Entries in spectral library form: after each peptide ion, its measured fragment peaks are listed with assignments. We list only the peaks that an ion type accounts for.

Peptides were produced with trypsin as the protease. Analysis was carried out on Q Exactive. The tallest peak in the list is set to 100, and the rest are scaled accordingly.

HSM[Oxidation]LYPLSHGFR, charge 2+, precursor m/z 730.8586
Peak: 110.072 / 100 [H immonium],
Peak: 136.076 / 3 [Y immonium],
Peak: 173.128 / 15 [LS-CO internal],
Peak: 175.119 / 4 [y1],
Peak: 197.104 / 9 [a2],
Peak: 201.124 / 4 [LS internal],
Peak: 225.098 / 46 [b2],
Peak: 235.075 / 5 [SM[Oxidation] internal],
Peak: 308.136 / 4 [b3-CH4SO],
Peak: 348.158 / 3 [SM[Oxidation]L internal],
Peak: 354.122 / 4 [b3-H2O],
Peak: 379.207 / 3 [y3],
Peak: 457.224 / 3 [a4],
Peak: 485.217 / 3 [b4],
Peak: 584.282 / 9 [b5-CH4SO],
Peak: 603.291 / 5 [y5],
Peak: 648.278 / 5 [b5],
Peak: 698.858 / 16 [precursor-CH4SO(2+)],
Peak: 721.852 / 5 [precursor-H2O(2+)],
Peak: 722.352 / 14 [precursor-NH3(2+)],
Peak: 796.408 / 11 [y7-NH3],
Peak: 813.435 / 84 [y7],
Peak: 959.476 / 4 [y8-NH3],
Peak: 976.501 / 28 [y8],
Peak: 1089.588 / 27 [y9],
Peak: 1236.605 / 5 [y10],
Peak: 1259.647 / 24 [y11-CH4SO],
Peak: 1323.657 / 3 [y11]
Confidence in the match: confident

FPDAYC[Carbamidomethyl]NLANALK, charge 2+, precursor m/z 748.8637
Peak: 120.081 / 100 [F immonium],
Peak: 130.086 / 17 [y1-NH3],
Peak: 136.075 / 23 [Y immonium],
Peak: 147.113 / 28 [y1],
Peak: 186.087 / 13 [AN internal],
Peak: 213.087 / 83 [PD internal],
Peak: 217.133 / 18 [a2],
Peak: 257.124 / 15 [ANA internal],
Peak: 260.199 / 16 [y2],
Peak: 284.123 / 81 [PDA internal],
Peak: 331.233 / 28 [y3],
Peak: 360.154 / 31 [b3],
Peak: 428.248 / 14 [y4-NH3],
Peak: 445.277 / 25 [y4],
Peak: 516.316 / 15 [y5],
Peak: 675.327 / 64 [y12(2+)],
Peak: 903.461 / 74 [y8],
Peak: 1066.536 / 75 [y9],
Peak: 1137.566 / 24 [y10],
Peak: 1252.589 / 68 [y11]
Confidence in the match: confident

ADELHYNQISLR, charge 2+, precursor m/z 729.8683
Peak: 102.055 / 10 [E immonium],
Peak: 110.071 / 73 [H immonium],
Peak: 136.076 / 4 [Y immonium],
Peak: 159.076 / 4 [a2],
Peak: 175.119 / 19 [y1],
Peak: 187.071 / 30 [b2],
Peak: 223.154 / 5 [LH-CO internal],
Peak: 243.109 / 16 [NQ internal],
Peak: 245.077 / 3 [DE internal],
Peak: 251.150 / 5 [LH internal],
Peak: 273.133 / 5 [HY-CO internal],
Peak: 288.203 / 3 [y2],
Peak: 298.105 / 3 [b3-H2O],
Peak: 301.128 / 9 [HY internal],
Peak: 316.113 / 31 [b3],
Peak: 358.206 / 3 [y3-NH3],
Peak: 375.235 / 15 [y3],
Peak: 488.318 / 5 [y4],
Peak: 507.263 / 3 [y8-NH3(2+)],
Peak: 515.775 / 52 [y8(2+)],
Peak: 538.260 / 24 [a5],
Peak: 566.255 / 16 [b5],
Peak: 572.317 / 3 [y9(2+)],
Peak: 616.378 / 10 [y5],
Peak: 627.835 / 3 [y10-H2O(2+)],
Peak: 636.839 / 4 [y10(2+)],
Peak: 876.466 / 4 [y7-NH3],
Peak: 893.481 / 100 [y7],
Peak: 971.422 / 5 [b8],
Peak: 1030.540 / 50 [y8],
Peak: 1143.625 / 5 [y9]
Confidence in the match: confident

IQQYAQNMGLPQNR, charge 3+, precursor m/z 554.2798
Peak: 101.071 / 14 [Q immonium],
Peak: 104.053 / 21 [M immonium],
Peak: 136.076 / 30 [Y immonium],
Peak: 175.119 / 15 [y1],
Peak: 200.102 / 2 [AQ internal],
Peak: 225.122 / 2 [b2-NH3],
Peak: 226.119 / 9 [PQ internal],
Peak: 242.150 / 11 [b2],
Peak: 243.109 / 2 [QN internal],
Peak: 257.640 / 17 [y4(2+)],
Peak: 272.136 / 3 [y2-NH3],
Peak: 292.130 / 3 [QY internal],
Peak: 303.114 / 2 [NMG internal],
Peak: 363.166 / 3 [QYA internal],
Peak: 370.209 / 9 [b3],
Peak: 417.220 / 7 [y3],
Peak: 491.224 / 2 [QQYA internal],
Peak: 497.247 / 18 [y4-NH3],
Peak: 514.273 / 100 [y4],
Peak: 533.270 / 7 [b4],
Peak: 604.313 / 6 [b5],
Peak: 627.357 / 4 [y5],
Peak: 684.378 / 60 [y6],
Peak: 815.416 / 10 [y7],
Peak: 846.407 / 10 [b7],
Peak: 929.456 / 10 [y8]
Confidence in the match: confident

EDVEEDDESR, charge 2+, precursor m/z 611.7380
Peak: 102.055 / 16 [a1],
Peak: 175.119 / 14 [y1],
Peak: 217.081 / 11 [a2],
Peak: 227.065 / 37 [b2-H2O],
Peak: 245.076 / 76 [b2],
Peak: 262.151 / 48 [y2],
Peak: 344.143 / 7 [b3],
Peak: 391.193 / 44 [y3],
Peak: 506.220 / 51 [y4],
Peak: 621.250 / 46 [y5],
Peak: 732.279 / 10 [y6-H2O],
Peak: 750.286 / 100 [y6],
Peak: 861.318 / 34 [y7-H2O],
Peak: 879.325 / 84 [y7],
Peak: 978.397 / 30 [y8]
Confidence in the match: confident